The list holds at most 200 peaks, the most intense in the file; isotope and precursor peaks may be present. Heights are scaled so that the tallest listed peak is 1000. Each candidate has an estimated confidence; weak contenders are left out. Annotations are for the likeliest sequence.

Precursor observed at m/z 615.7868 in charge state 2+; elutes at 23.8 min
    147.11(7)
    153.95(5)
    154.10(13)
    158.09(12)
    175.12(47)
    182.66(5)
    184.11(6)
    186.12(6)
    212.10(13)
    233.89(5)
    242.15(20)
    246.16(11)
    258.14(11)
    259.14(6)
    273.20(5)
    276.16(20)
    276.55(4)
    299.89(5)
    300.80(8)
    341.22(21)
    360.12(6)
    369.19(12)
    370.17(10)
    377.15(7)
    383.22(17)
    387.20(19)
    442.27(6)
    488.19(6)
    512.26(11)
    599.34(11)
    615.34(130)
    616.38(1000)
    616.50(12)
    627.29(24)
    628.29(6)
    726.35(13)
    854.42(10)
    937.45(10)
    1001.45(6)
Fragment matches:
y1-NH3: 158.09
y1: 175.12
b2-H2O: 212.10
y2: 246.16
b3-NH3: 360.12
b3: 377.15
y3: 383.22
b4-NH3: 488.19
y4: 512.26
y5: 627.29
y5 13C: 628.29
y6: 726.35
y7: 854.42
y8-CH4SO: 937.45
y8: 1001.45
Peptide: QTM(+15.99)QVDEHAR, probability 90%
Molecular formula: C48H79N17O19S; Calculated monoisotopic mass: 1229.5459 Da; Mass error: +10.7 ppm; Explained intensity: 13%; Cleavages seen: 8 of 9; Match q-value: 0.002; Source protein: 3-ketoacyl-CoA thiolase, mitochondrial (Acaa2, P13437); Position in protein: 215-224; Measured neutral mass: 1229.559 Da; Residues the ladder does not order: Q1-T2

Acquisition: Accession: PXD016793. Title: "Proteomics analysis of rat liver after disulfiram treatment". Biological source: Rattus norvegicus. Recorded for this sample: strain: Sprague-Dawley; material: liver; treatment: none (standard diet alone); dose: 0 mg/kg body weight; medium: standard diet; time: 12 weeks. Digestion of the proteins employed trypsin. Spectra from Q Exactive, fragmentation method HCD.